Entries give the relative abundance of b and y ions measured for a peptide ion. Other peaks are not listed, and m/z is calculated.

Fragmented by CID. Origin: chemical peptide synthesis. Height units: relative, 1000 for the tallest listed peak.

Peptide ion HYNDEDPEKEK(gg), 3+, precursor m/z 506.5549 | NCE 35
```
m/z 261.1557, intensità 40 = y1
m/z 301.1295, intensità 20 = b2
m/z 330.1246, intensità 40 = b5^2
m/z 372.6980, intensità 1000 = y5^2
m/z 387.6381, intensità 50 = b6^2
m/z 390.1983, intensità 20 = y2
m/z 415.1725, intensità 20 = b3
m/z 430.2114, intensità 190 = y6^2
m/z 436.1645, intensità 30 = b7^2
m/z 494.7327, intensità 70 = y7^2
m/z 500.6858, intensità 10 = b8^2
m/z 518.2933, intensità 60 = y3
m/z 530.1994, intensità 140 = b4
m/z 609.2676, intensità 10 = y9^2
m/z 629.2546, intensità 90 = b10^2
m/z 647.3359, intensità 60 = y4
m/z 659.2420, intensità 180 = b5
m/z 744.3887, intensità 250 = y5
m/z 774.2689, intensità 460 = b6
m/z 859.4156, intensità 30 = y6
m/z 1000.3643, intensità 10 = b8
```

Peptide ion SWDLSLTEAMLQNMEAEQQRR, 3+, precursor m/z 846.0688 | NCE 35
```
m/z 274.1186, intensità 50 = b2
m/z 389.1456, intensità 130 = b3
m/z 458.7334, intensità 10 = y7^2
m/z 502.2296, intensità 50 = b4
m/z 524.2537, intensità 30 = y8^2
m/z 581.2751, intensità 70 = y9^2
m/z 589.2617, intensità 60 = b5
m/z 645.3044, intensità 90 = y10^2
m/z 702.3457, intensità 160 = b6
m/z 716.3798, intensità 20 = y5
m/z 767.3666, intensità 210 = y12^2
m/z 787.4169, intensità 60 = y6
m/z 802.8853, intensità 190 = y13^2
m/z 803.3934, intensità 210 = b7
m/z 867.4065, intensità 280 = y14^2
m/z 917.9304, intensità 760 = y15^2
m/z 932.4360, intensità 20 = b8
m/z 974.4724, intensità 420 = y16^2
m/z 1003.4731, intensità 30 = b9
m/z 1017.9884, intensità 780 = y17^2
m/z 1074.5304, intensità 310 = y18^2
m/z 1132.0439, intensità 1000 = y19^2
m/z 1134.5135, intensità 50 = b10
m/z 1247.5977, intensità 10 = b11
```

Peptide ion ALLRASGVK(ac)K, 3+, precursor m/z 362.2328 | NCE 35
```
m/z 185.1284, intensità 200 = b2
m/z 298.2125, intensità 10 = b3
m/z 306.6950, intensità 30 = b6^2
m/z 317.2183, intensità 10 = y2
m/z 394.2429, intensità 70 = y7^2
m/z 450.7849, intensità 1000 = y8^2
m/z 473.3082, intensità 40 = y4
m/z 507.3269, intensità 120 = y9^2
```

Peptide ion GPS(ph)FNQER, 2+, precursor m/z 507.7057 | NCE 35
```
m/z 155.0815, intensità 90 = b2
m/z 175.1190, intensità 200 = y1
m/z 273.6352, intensità 60 = y4^2
m/z 304.1616, intensità 330 = y2
m/z 322.0799, intensità 280 = b3
m/z 347.1694, intensità 20 = y5^2
m/z 430.6685, intensità 50 = y6^2
m/z 432.2201, intensità 470 = y3
m/z 469.1483, intensità 70 = b4
m/z 479.1949, intensità 150 = y7^2
m/z 546.2631, intensità 1000 = y4
m/z 583.1912, intensità 100 = b5
m/z 693.3315, intensità 630 = y5
m/z 711.2498, intensità 60 = b6
m/z 840.2924, intensità 80 = b7
m/z 860.3298, intensità 140 = y6
```

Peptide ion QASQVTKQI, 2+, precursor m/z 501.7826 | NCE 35
```
m/z 200.1030, intensità 144 = b2
m/z 245.1552, intensità 21 = y4^2
m/z 260.1605, intensità 433 = y2
m/z 287.1350, intensità 82 = b3
m/z 294.6894, intensità 10 = y5^2
m/z 358.7187, intensità 155 = y6^2
m/z 372.2060, intensità 237 = b7^2
m/z 388.2554, intensità 474 = y3
m/z 402.2347, intensità 155 = y7^2
m/z 415.1936, intensità 258 = b4
m/z 436.2352, intensità 1000 = b8^2
m/z 437.7533, intensità 82 = y8^2
m/z 489.3031, intensità 722 = y4
m/z 514.2620, intensità 144 = b5
m/z 588.3715, intensità 278 = y5
m/z 615.3097, intensità 155 = b6
m/z 716.4301, intensità 82 = y6
m/z 743.4046, intensità 752 = b7
m/z 803.4622, intensità 330 = y7
m/z 871.4632, intensità 144 = b8
m/z 874.4993, intensità 41 = y8
```

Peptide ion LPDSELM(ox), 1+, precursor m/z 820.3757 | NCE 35
```
m/z 279.1373, intensità 80 = y2
m/z 326.1711, intensità 80 = b3
m/z 408.1799, intensità 20 = y3
m/z 413.2031, intensità 80 = b4
m/z 495.2119, intensità 80 = y4
m/z 542.2457, intensità 740 = b5
m/z 610.2389, intensità 70 = y5
m/z 655.3297, intensità 1000 = b6
m/z 707.2916, intensità 300 = y6
```

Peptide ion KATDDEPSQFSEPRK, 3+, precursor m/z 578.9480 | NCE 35
```
m/z 200.1394, intensità 30 = b2
m/z 301.1870, intensità 10 = b3
m/z 308.6743, intensità 40 = y5^2
m/z 379.1718, intensità 50 = b7^2
m/z 382.2085, intensità 190 = y6^2
m/z 400.2667, intensità 330 = y3
m/z 416.2140, intensità 110 = b4
m/z 422.6878, intensità 90 = b8^2
m/z 446.2378, intensità 80 = y7^2
m/z 486.7171, intensità 50 = b9^2
m/z 489.7538, intensità 30 = y8^2
m/z 529.3093, intensità 310 = y4
m/z 531.2409, intensità 170 = b5
m/z 538.2802, intensità 810 = y9^2
m/z 560.2513, intensità 300 = b10^2
m/z 602.8015, intensità 160 = y10^2
m/z 603.7673, intensità 40 = b11^2
m/z 616.3413, intensità 510 = y5
m/z 660.2835, intensità 710 = b6
m/z 668.2886, intensità 10 = b12^2
m/z 716.8150, intensità 20 = b13^2
m/z 717.8284, intensità 80 = y12^2
m/z 757.3363, intensità 30 = b7
m/z 763.4097, intensità 660 = y6
m/z 768.3522, intensità 460 = y13^2
m/z 794.8655, intensità 240 = b14^2
m/z 803.8708, intensità 1000 = y14^2
m/z 844.3683, intensità 120 = b8
m/z 891.4683, intensità 70 = y7
m/z 972.4269, intensità 200 = b9
m/z 978.5003, intensità 30 = y8
m/z 1075.5531, intensità 50 = y9
m/z 1119.4952, intensità 30 = b10
```

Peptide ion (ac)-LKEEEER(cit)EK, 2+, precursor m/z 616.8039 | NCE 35
```
m/z 276.1554, intensità 670 = y2
m/z 284.1969, intensità 80 = b2
m/z 346.1665, intensità 20 = y5^2
m/z 400.6873, intensità 40 = b6^2
m/z 413.2395, intensità 210 = b3
m/z 433.2405, intensità 170 = y3
m/z 475.2091, intensità 20 = y7^2
m/z 479.2298, intensità 30 = b7^2
m/z 539.2566, intensità 1000 = y8^2
m/z 542.2820, intensità 190 = b4
m/z 543.7511, intensità 90 = b8^2
m/z 562.2831, intensità 240 = y4
m/z 671.3246, intensità 180 = b5
m/z 691.3257, intensità 250 = y5
m/z 800.3672, intensità 150 = b6
m/z 820.3683, intensità 440 = y6
m/z 949.4109, intensità 810 = y7
m/z 957.4524, intensità 90 = b7
m/z 1077.5059, intensità 20 = y8
m/z 1086.4950, intensità 150 = b8
```

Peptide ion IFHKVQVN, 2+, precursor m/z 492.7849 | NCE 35
```
m/z 232.1292, intensità 30 = y2
m/z 261.1598, intensità 100 = b2
m/z 313.1947, intensità 20 = b5^2
m/z 360.1878, intensità 20 = y3
m/z 362.7086, intensità 1000 = y6^2
m/z 377.2239, intensità 30 = b6^2
m/z 398.2187, intensità 140 = b3
m/z 426.7581, intensità 610 = b7^2
m/z 436.2429, intensità 450 = y7^2
m/z 459.2562, intensità 30 = y4
m/z 526.3137, intensità 30 = b4
m/z 587.3511, intensità 180 = y5
m/z 625.3820, intensità 50 = b5
m/z 724.4100, intensità 400 = y6
m/z 753.4406, intensità 70 = b6
m/z 852.5090, intensità 30 = b7
m/z 871.4785, intensità 30 = y7
```

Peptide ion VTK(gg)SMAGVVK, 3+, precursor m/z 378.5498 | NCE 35
```
m/z 147.1128, intensità 70 = y1
m/z 173.1284, intensità 110 = y3^2
m/z 201.1234, intensità 240 = b2
m/z 222.1343, intensità 30 = b3^2
m/z 237.1577, intensità 210 = y5^2
m/z 246.1812, intensità 160 = y2
m/z 265.6503, intensità 60 = b4^2
m/z 302.6780, intensità 70 = y6^2
m/z 331.1705, intensità 290 = b5^2
m/z 345.2496, intensità 130 = y3
m/z 346.1940, intensità 70 = y7^2
m/z 366.6891, intensità 530 = b6^2
m/z 395.1998, intensità 40 = b7^2
m/z 402.2711, intensità 810 = y4
m/z 443.2613, intensità 50 = b3
m/z 444.7340, intensità 50 = b8^2
m/z 467.2629, intensità 1000 = y8^2
m/z 473.3082, intensità 980 = y5
m/z 494.2682, intensità 40 = b9^2
m/z 517.7868, intensità 270 = y9^2
m/z 530.2933, intensità 160 = b4
m/z 604.3487, intensità 80 = y6
m/z 661.3338, intensità 80 = b5
m/z 691.3807, intensità 70 = y7
m/z 732.3709, intensità 30 = b6
m/z 789.3923, intensità 20 = b7
```

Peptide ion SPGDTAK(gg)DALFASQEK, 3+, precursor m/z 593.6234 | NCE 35
```
m/z 185.0921, intensità 40 = b2
m/z 242.1135, intensità 20 = b3
m/z 276.1554, intensità 20 = y2
m/z 355.1794, intensità 130 = y6^2
m/z 357.1405, intensità 80 = b4
m/z 386.1852, intensità 30 = b7^2
m/z 404.2140, intensità 60 = y3
m/z 411.7214, intensità 80 = y7^2
m/z 443.6987, intensità 70 = b8^2
m/z 447.2400, intensità 30 = y8^2
m/z 458.1881, intensità 80 = b5
m/z 479.2173, intensità 150 = b9^2
m/z 491.2460, intensità 390 = y4
m/z 504.7535, intensità 50 = y9^2
m/z 529.2253, intensità 140 = b6
m/z 535.7593, intensità 410 = b10^2
m/z 562.2831, intensità 600 = y5
m/z 609.2935, intensità 110 = b11^2
m/z 625.8224, intensità 40 = y10^2
m/z 644.8120, intensità 90 = b12^2
m/z 661.3409, intensità 40 = y11^2
m/z 688.3281, intensità 70 = b13^2
m/z 709.3515, intensità 1000 = y6
m/z 711.8648, intensità 130 = y12^2
m/z 752.3574, intensità 40 = b14^2
m/z 769.3783, intensità 40 = y13^2
m/z 771.3632, intensità 80 = b7
m/z 797.8890, intensità 130 = y14^2
m/z 816.8787, intensità 40 = b15^2
m/z 822.4356, intensità 180 = y7
m/z 846.4154, intensità 30 = y15^2
m/z 886.3901, intensità 80 = b8
m/z 893.4727, intensità 40 = y8
m/z 957.4272, intensità 80 = b9
m/z 1008.4996, intensità 40 = y9
m/z 1070.5112, intensità 70 = b10
```

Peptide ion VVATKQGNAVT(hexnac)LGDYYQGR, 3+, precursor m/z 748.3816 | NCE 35
```
m/z 232.1404, intensità 40 = y2
m/z 270.1812, intensità 10 = b3
m/z 360.1990, intensità 90 = y3
m/z 371.2289, intensità 30 = b4
m/z 429.6907, intensità 20 = y7^2
m/z 435.2456, intensità 50 = b9^2
m/z 484.7798, intensità 220 = b10^2
m/z 486.2327, intensità 80 = y8^2
m/z 499.3239, intensità 40 = b5
m/z 523.2623, intensità 200 = y4
m/z 627.3824, intensità 20 = b6
m/z 636.8433, intensità 40 = b11^2
m/z 638.2962, intensità 150 = y9^2
m/z 684.4039, intensità 60 = b7
m/z 686.3256, intensità 160 = y5
m/z 687.8304, intensità 50 = y10^2
m/z 693.3854, intensità 440 = b12^2
m/z 721.8961, intensità 60 = b13^2
m/z 723.3490, intensità 30 = y11^2
m/z 780.3704, intensità 20 = y12^2
m/z 798.4468, intensità 40 = b8
m/z 801.3526, intensità 150 = y6
m/z 808.8812, intensità 20 = y13^2
m/z 858.3741, intensità 1000 = y7
m/z 860.9412, intensità 150 = b15^2
m/z 869.4839, intensità 110 = b9
m/z 872.9105, intensità 40 = y14^2
m/z 936.9579, intensità 20 = y15^2
m/z 942.4729, intensità 10 = b16^2
m/z 968.5524, intensità 240 = b10
m/z 971.4581, intensità 110 = y8
m/z 987.4818, intensità 40 = y16^2
m/z 1006.5022, intensità 10 = b17^2
m/z 1035.0129, intensità 20 = b18^2
m/z 1072.5345, intensità 240 = y18^2
m/z 1275.5852, intensità 90 = y9
m/z 1374.6536, intensità 20 = y10
```

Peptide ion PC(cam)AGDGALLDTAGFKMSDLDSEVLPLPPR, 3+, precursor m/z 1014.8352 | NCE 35
```
m/z 329.1278, intensità 76 = b3
m/z 346.7263, intensità 19 = y6^2
m/z 369.2245, intensità 283 = y3
m/z 386.1493, intensità 57 = b4
m/z 396.2605, intensità 19 = y7^2
m/z 482.3085, intensità 38 = y4
m/z 501.1762, intensità 453 = b5
m/z 504.2979, intensità 19 = y9^2
m/z 558.1977, intensità 57 = b6
m/z 561.8113, intensità 19 = y10^2
m/z 579.3613, intensità 981 = y5
m/z 618.3533, intensità 19 = y11^2
m/z 629.2348, intensità 113 = b7
m/z 675.8668, intensità 38 = y12^2
m/z 692.4454, intensità 490 = y6
m/z 737.8534, intensità 38 = b15^2
m/z 742.3188, intensità 189 = b8
m/z 791.5138, intensità 321 = y7
m/z 803.3736, intensità 132 = b16^2
m/z 846.8896, intensità 76 = b17^2
m/z 848.9506, intensità 170 = y15^2
m/z 855.4029, intensità 245 = b9
m/z 904.4031, intensità 415 = b18^2
m/z 920.5564, intensità 189 = y8
m/z 922.4847, intensità 189 = y16^2
m/z 950.9955, intensità 151 = y17^2
m/z 960.9451, intensità 189 = b19^2
m/z 970.4299, intensità 472 = b10
m/z 986.5140, intensità 264 = y18^2
m/z 1007.5884, intensità 283 = y9
m/z 1037.0378, intensità 377 = y19^2
m/z 1061.9746, intensità 94 = b21^2
m/z 1071.4775, intensità 94 = b11
m/z 1094.5514, intensità 472 = y20^2
m/z 1122.6154, intensità 283 = y10
m/z 1126.4960, intensità 208 = b22^2
m/z 1142.5146, intensità 170 = b12
m/z 1151.0934, intensità 151 = y21^2
m/z 1176.0302, intensità 113 = b23^2
m/z 1199.5361, intensità 132 = b13
m/z 1207.6354, intensità 490 = y22^2
m/z 1232.5721, intensità 113 = b24^2
m/z 1235.6995, intensità 358 = y11
m/z 1243.1539, intensità 113 = y23^2
m/z 1271.6647, intensità 1000 = y24^2
m/z 1281.0985, intensità 57 = b25^2
m/z 1329.1782, intensità 264 = y25^2
m/z 1337.6406, intensità 396 = b26^2
m/z 1346.6045, intensità 113 = b14
m/z 1350.7263, intensità 170 = y12
m/z 1357.6890, intensità 396 = y26^2
m/z 1386.1670, intensità 57 = b27^2
m/z 1393.2075, intensità 962 = y27^2
m/z 1434.6934, intensità 38 = b28^2
m/z 1437.7584, intensità 245 = y13
m/z 1473.2228, intensità 226 = y28^2
m/z 1474.6995, intensità 264 = b15
m/z 1568.7988, intensità 132 = y14
m/z 1605.7400, intensità 19 = b16
m/z 1696.8938, intensità 38 = y15
```